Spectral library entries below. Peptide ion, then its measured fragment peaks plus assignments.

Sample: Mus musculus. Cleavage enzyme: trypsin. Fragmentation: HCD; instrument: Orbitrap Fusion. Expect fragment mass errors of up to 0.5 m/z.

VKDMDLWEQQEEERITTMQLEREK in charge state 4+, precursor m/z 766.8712
129.1 100 y1-H2O
130.1 20
157.2 13
159.1 27 immonium W
228.1 20 b2
343.2 14 b3
362.1 25
475.3 11
561.4 15 y4
589.2 11 b5
661.3 11
674.4 21 y5
675.4 12 y5 iso1
677.6 22
683.9 10
702.4 26 b6
742.4 59
761.0 33
788.7 25 y18^3+
826.2 19 y19^3+
827.0 21
831.8 19 y13^2+
864.7 27 y20^3+
882.7 19
896.7 46 y14^2+
908.6 26
946.8 84 y22^3+
947.7 34
952.2 23
960.7 41 y15^2+
961.6 28
1015.8 17
1016.8 23
1024.8 44 y16^2+
1025.6 25
1089.3 63 y17^2+
1090.0 16
1132.6 11
1182.3 33 y18^2+
1183.2 26
How sure: almost certain, 99%

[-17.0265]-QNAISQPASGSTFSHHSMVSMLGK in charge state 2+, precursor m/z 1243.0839
186.1 8 y2-H2O
204.2 16 y2
244.1 8
297.1 21 b3
365.2 8
382.2 55 a4
383.1 10
384.1 8
410.2 56 b4
411.2 12 b4 iso1
448.2 9 y4
479.2 11 b5-H2O
497.2 21 b5
499.3 16
535.3 30 y5
803.6 10 y15^2+
852.5 16 y8
922.3 15
931.2 100 y18^2+
931.9 30
943.8 12
986.1 24 y19-H2O^2+
989.6 18 y9
1038.7 30 y20^2+
1039.6 15
1075.2 10
1076.3 19
1085.7 13
1095.4 13
1126.6 16 y10
1141.8 30 b22^2+
1142.9 12
1156.8 17
1157.8 11
1179.4 13
1213.6 18 y11
1234.5 36 precursor-H2O^2+
1235.2 21
1239.3 24
1423.7 8
How sure: almost certain, 99%